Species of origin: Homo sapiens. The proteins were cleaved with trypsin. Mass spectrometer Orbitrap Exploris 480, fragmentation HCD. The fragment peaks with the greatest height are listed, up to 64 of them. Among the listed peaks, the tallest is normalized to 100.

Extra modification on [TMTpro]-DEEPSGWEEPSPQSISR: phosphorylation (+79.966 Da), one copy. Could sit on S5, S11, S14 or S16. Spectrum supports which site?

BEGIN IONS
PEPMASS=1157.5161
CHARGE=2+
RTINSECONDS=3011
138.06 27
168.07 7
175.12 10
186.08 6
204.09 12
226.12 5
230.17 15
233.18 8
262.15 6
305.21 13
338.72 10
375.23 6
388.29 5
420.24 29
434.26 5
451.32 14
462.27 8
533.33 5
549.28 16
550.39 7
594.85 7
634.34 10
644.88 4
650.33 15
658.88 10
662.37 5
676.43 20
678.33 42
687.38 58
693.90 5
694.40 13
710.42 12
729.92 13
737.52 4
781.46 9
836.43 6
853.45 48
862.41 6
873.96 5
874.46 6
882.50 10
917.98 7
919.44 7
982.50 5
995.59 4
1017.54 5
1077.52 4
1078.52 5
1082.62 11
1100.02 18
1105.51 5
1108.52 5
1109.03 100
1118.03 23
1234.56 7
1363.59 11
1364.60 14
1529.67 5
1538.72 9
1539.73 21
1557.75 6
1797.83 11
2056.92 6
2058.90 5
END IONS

Agreement with y4 at 462.27 and y6 at 687.38 is found for S11 but not for S14. The site that agrees with y2 at 262.15, y4 at 462.27 and y6 at 687.38 is S11 and not S16. For b6 at 919.44, b8 at 1234.56 and b9 at 1363.59, S11 gives a match and placement on S5 gives none. S11 bears the modification, and the peptide is [TMTpro]-DEEPSGWEEPS[Phospho]PQSISR.

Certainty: firm
Fragment annotation:
m/z 687.38: y6
m/z 853.45: y8-H3PO4
m/z 678.33: b3
m/z 420.24: b1
m/z 549.28: b2
m/z 650.33: a3
m/z 1364.60: b9 M+1
m/z 305.21: intact tag
m/z 1363.59: b9
m/z 175.12: y1
m/z 1538.72: y14-H3PO4
m/z 462.27: y4
m/z 1234.56: b8
m/z 919.44: b6
m/z 262.15: y2
m/z 375.23: y3
m/z 862.41: b5
m/z 982.50: y9-H3PO4
m/z 1105.51: b7
m/z 1529.67: b11-H3PO4
m/z 1108.52: parent-H3PO4++
m/z 1077.52: a7